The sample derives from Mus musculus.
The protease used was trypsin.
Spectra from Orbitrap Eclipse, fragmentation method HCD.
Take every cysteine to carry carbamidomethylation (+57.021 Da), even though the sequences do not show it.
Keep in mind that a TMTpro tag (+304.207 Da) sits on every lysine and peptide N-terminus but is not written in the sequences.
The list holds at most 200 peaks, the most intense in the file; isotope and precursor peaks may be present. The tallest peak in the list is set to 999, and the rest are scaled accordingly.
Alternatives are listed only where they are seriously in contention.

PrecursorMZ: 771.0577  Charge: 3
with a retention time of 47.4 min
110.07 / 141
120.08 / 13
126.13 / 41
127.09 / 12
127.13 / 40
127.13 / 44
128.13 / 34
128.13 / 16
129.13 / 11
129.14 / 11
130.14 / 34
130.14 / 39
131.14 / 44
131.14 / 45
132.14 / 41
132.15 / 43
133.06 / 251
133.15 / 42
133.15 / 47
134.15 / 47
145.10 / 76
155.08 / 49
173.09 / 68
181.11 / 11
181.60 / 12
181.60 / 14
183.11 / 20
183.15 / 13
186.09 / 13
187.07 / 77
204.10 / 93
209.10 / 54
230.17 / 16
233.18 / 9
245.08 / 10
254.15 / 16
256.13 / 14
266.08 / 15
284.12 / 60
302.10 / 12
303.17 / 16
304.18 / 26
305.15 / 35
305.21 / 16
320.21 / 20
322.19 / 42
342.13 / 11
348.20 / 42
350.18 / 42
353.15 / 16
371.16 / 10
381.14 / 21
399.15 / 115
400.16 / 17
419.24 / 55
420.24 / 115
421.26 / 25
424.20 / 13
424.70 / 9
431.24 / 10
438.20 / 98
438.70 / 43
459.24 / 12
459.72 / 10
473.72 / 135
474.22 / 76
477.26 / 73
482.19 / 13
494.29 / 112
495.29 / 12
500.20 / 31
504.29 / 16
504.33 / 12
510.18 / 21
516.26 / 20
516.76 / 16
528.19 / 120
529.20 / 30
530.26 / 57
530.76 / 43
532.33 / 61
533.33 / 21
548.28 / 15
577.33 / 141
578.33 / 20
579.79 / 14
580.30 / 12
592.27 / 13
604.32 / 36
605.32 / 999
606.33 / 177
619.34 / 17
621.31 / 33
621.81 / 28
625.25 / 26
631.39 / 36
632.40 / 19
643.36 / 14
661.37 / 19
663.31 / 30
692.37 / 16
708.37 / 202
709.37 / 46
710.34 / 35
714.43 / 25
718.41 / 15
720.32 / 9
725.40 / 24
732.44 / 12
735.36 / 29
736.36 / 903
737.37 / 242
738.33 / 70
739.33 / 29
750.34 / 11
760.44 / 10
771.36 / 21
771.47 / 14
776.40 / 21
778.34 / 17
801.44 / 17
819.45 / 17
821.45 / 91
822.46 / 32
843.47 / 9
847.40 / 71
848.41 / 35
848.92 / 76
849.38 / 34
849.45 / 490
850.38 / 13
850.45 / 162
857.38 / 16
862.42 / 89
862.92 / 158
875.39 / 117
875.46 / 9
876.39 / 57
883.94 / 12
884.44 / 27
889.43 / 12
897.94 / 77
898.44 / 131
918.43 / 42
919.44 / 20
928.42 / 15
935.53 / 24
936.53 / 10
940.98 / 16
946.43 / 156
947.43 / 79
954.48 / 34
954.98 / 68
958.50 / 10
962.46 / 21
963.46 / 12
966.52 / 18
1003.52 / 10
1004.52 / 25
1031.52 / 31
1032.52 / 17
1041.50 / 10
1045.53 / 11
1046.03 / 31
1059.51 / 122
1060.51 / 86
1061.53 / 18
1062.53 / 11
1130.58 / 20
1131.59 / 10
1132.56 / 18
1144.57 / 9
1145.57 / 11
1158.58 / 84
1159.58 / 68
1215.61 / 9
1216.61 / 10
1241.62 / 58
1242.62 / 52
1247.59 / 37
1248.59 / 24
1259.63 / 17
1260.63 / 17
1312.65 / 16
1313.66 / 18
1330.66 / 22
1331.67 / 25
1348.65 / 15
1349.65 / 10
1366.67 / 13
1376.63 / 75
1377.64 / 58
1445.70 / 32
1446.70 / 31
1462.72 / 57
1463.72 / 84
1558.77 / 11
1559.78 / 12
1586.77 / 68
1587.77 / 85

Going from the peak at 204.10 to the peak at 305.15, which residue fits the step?
Delta = 101.05; match: threonine (T) (residue mass 101.05).

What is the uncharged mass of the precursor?
2310.151 Da = 3 × (m/z − 1.00728).

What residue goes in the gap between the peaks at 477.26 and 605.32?
The step is 128.06; glutamine (Q) has residue mass 128.06 and matches it.

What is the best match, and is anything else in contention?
{"DGQMLPGEDEPLHALVTAN": "confident"}

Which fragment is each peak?
110.07 (immonium H); 126.13 (reporter); 127.09 (int(PG-CO)); 127.13 (reporter); 127.13 (reporter); 128.13 (reporter); 128.13 (reporter); 129.13 (reporter); 129.14 (reporter); 130.14 (reporter); 130.14 (reporter); 131.14 (reporter); 131.14 (reporter); 132.14 (reporter); 132.15 (reporter); 133.15 (reporter); 133.15 (reporter); 134.15 (reporter); 145.10 (int(TA-CO)); 155.08 (int(PG)); 173.09 (int(TA)); 181.11 (int(HA-CO)); 186.09 (y2-H2O); 187.07 (y2-NH3); 204.10 (y2); 209.10 (int(HA)); 245.08 (int(ED)); 284.12 (int(PGE)); 302.10 (int(GED)); 305.15 (y3); 305.21 (tag ion); 322.19 (int(LHA)); 342.13 (int(DEP)); 348.20 (int(PLH)); 399.15 (int(PGED)); 400.16 (int(PGED) isotope); 419.24 (int(PLHA)); 420.24 (b1); 421.26 (int(HALV)); 477.26 (b2); 528.19 (int(PGEDE)); 529.20 (int(PGEDE) isotope); 532.33 (int(PLHAL)); 533.33 (int(PLHAL) isotope); 577.33 (a3); 578.33 (a3 isotope); 605.32 (b3); 606.33 (b3 isotope); 625.25 (int(PGEDEP)); 631.39 (int(PLHALV)); 632.40 (int(PLHALV) isotope); 708.37 (y7-NH3); 709.37 (y7-NH3 isotope); 725.40 (y7); 736.36 (b4); 737.37 (b4 isotope); 821.45 (y8-NH3); 822.46 (y8-NH3 isotope); 849.45 (b5); 850.45 (b5 isotope); 862.42 (b13^2+); 862.92 (b13^2+ isotope); 897.94 (b14^2+); 898.44 (b14^2+ isotope); 935.53 (y9); 936.53 (y9 isotope); 954.48 (b15^2+); 954.98 (b15^2+ isotope); 1003.52 (b7); 1045.53 (b17-H2O^2+); 1132.56 (b8); 1247.59 (b9); 1248.59 (b9 isotope); 1348.65 (y13-NH3); 1349.65 (y13-NH3 isotope); 1376.63 (b10); 1377.64 (b10 isotope); 1445.70 (y14-NH3); 1446.70 (y14-NH3 isotope); 1462.72 (y14); 1463.72 (y14 isotope); 1558.77 (y15-NH3); 1559.78 (y15-NH3 isotope); 1586.77 (b12); 1587.77 (b12 isotope)